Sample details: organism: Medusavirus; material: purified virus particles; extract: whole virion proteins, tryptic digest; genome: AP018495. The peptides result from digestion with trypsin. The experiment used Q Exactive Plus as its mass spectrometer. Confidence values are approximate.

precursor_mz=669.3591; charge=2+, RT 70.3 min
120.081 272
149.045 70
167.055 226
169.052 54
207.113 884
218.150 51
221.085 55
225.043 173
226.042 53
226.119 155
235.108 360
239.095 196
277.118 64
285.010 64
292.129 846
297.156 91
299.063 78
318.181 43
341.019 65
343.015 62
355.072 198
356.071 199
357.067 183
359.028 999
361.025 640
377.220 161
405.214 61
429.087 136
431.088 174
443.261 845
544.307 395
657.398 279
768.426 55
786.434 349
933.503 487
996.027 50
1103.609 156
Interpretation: SFGLFEITPQAK
P(correct): 0.99
PTMs: none
Chemical formula: C63H96N14O18
Calculated mass: 1336.7027 Da
Error: +0.7 ppm
Cleavages seen: 8 of 11
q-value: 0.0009
Neutral mass: 1336.704 Da
Annotated peaks: 207.113: a2, 292.129: b3, 443.261: y4, 933.503: y8, 544.307: y5, 235.108: b2, 786.434: y7, 657.398: y6, 120.081: imm(F), 377.220: a4, 1103.609: y10, 226.119: internal PQ, 297.156: internal PQA, 277.118: internal FE, 405.214: b4, 768.426: y7-H2O, 218.150: y2, 318.181: internal FGL